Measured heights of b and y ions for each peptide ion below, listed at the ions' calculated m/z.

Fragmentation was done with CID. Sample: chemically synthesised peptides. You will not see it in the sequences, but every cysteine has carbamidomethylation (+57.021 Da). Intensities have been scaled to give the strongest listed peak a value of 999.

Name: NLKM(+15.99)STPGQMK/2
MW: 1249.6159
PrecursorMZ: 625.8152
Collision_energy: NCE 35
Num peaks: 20
228.134 65 b2
278.153 43 y2
356.229 109 b3
406.212 22 y3
448.204 22 y8^2
463.233 65 y4
487.242 65 b9^2
503.265 195 b4
512.252 803 y9^2
552.762 87 b10^2
560.286 521 y5
568.794 282 y10^2
590.297 217 b5
661.334 174 y6
691.344 195 b6
748.366 500 y7
895.401 999 y8
973.477 65 b9
1023.496 217 y9
1104.518 109 b10

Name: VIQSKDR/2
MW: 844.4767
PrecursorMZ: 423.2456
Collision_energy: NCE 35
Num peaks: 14
175.119 290 y1
213.160 200 b2
253.140 20 y4^2
278.676 20 b5^2
290.146 80 y2
317.169 360 y5^2
341.218 130 b3
373.711 370 y6^2
418.241 120 y3
505.273 509 y4
556.345 40 b5
633.331 999 y5
671.372 210 b6
746.416 30 y6

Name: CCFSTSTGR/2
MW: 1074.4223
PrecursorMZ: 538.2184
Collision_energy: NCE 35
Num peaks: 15
175.119 20 y1
232.140 50 y2
321.069 360 b2
333.188 90 y3
378.188 20 y7^2
420.220 240 y4
458.203 50 y8^2
468.137 290 b3
521.268 360 y5
555.169 60 b4
608.300 639 y6
656.217 20 b5
755.368 999 y7
901.318 20 b8
915.399 30 y8

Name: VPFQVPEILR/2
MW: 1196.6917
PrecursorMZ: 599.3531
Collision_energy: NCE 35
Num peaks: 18
197.128 40 b2
288.203 20 y2
344.197 40 b3
401.287 60 y3
427.758 20 y7^2
472.255 290 b4
501.293 60 y8^2
530.330 20 y4
549.819 999 y9^2
571.324 270 b5
627.382 999 y5
726.451 380 y6
797.419 20 b7
854.509 240 y7
910.503 10 b8
1001.578 230 y8
1023.587 10 b9
1098.631 20 y9

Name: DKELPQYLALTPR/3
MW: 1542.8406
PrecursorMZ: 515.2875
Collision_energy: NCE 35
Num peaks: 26
175.119 30 y1
243.655 20 y4^2
244.129 40 b2
272.172 130 y2
279.174 30 y5^2
335.716 60 y6^2
356.187 70 b6^2
373.219 400 y3
417.248 80 y7^2
437.719 290 b7^2
481.277 30 y8^2
486.303 779 y4
494.261 999 b8^2
529.803 579 y9^2
557.341 639 y5
583.309 10 b5
586.345 629 y10^2
636.845 240 b11^2
650.867 20 y11^2
670.425 120 y6
685.372 20 b12^2
711.367 80 b6
833.488 60 y7
874.430 140 b7
987.515 40 b8
1058.599 30 y9

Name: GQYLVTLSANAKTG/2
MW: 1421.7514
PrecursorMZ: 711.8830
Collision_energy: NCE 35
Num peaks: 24
305.182 118 y3
349.151 147 b3
376.219 132 y4
462.235 206 b4
481.269 29 y10^2
490.262 191 y5
537.811 59 y11^2
561.299 838 y6
619.343 118 y12^2
623.843 176 b12^2
648.331 646 y7
662.351 279 b6
674.367 485 b13^2
683.372 191 y13^2
761.415 250 y8
775.435 441 b7
862.467 999 b8
933.504 162 b9
961.531 411 y10
1047.547 118 b10
1074.615 162 y11
1118.584 397 b11
1237.679 103 y12
1246.679 543 b12

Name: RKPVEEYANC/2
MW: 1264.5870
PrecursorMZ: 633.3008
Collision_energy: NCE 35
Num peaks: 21
179.048 40 y1
285.203 160 b2
293.091 380 y2
364.129 170 y3
370.208 30 b6^2
451.740 60 b7^2
481.325 250 b4
487.259 170 b8^2
527.192 350 y4
544.280 999 b9^2
555.250 20 y9^2
610.367 569 b5
656.234 50 y5
739.410 420 b6
785.277 80 y6
884.345 30 y7
902.473 549 b7
973.510 969 b8
981.398 310 y8
1087.553 589 b9
1109.493 10 y9

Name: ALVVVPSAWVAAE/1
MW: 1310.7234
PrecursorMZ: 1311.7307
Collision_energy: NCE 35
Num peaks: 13
482.334 30 b5
575.282 30 y5
579.386 10 b6
666.419 20 b7
737.456 150 b8
830.404 889 y8
923.535 809 b9
929.473 260 y9
1022.603 849 b10
1028.541 90 y10
1093.641 669 b11
1127.609 50 y11
1164.678 999 b12

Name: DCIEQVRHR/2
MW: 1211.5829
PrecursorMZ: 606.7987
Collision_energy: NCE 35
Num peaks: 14
175.119 30 y1
276.065 30 b2
312.178 60 y2
348.207 70 y5^2
451.213 20 b7^2
468.279 10 y3
469.270 20 y7^2
518.192 10 b4
519.743 30 b8^2
549.285 999 y8^2
567.347 20 y4
745.319 10 b6
901.420 70 b7
1038.479 140 b8

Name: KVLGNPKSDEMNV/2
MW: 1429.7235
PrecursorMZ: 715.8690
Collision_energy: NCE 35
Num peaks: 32
228.171 91 b2
232.129 127 y2
341.255 145 b3
363.170 73 y3
369.237 91 b7^2
398.276 145 b4
411.687 145 y7^2
460.213 18 y8^2
470.267 127 b9^2
492.212 127 y4
512.319 418 b5
517.235 54 y9^2
534.788 182 b10^2
545.745 73 y10^2
600.308 981 b11^2
602.287 127 y11^2
607.239 36 y5
609.372 236 b6
651.822 309 y12^2
657.330 636 b12^2
694.271 272 y6
737.467 490 b7
822.366 54 y7
824.499 54 b8
919.419 999 y8
939.526 654 b9
1033.462 182 y9
1068.568 454 b10
1090.483 436 y10
1199.609 490 b11
1203.567 654 y11
1302.636 291 y12

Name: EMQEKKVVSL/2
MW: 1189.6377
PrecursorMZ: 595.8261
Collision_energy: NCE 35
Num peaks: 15
219.134 545 y2
318.202 91 y3
389.149 91 b3
465.785 363 y8^2
486.763 363 b8^2
518.192 182 b4
530.279 999 b9^2
531.305 999 y9^2
545.366 363 y5
673.461 454 y6
774.381 182 b6
802.503 363 y7
873.450 363 b7
930.562 182 y8
972.518 545 b8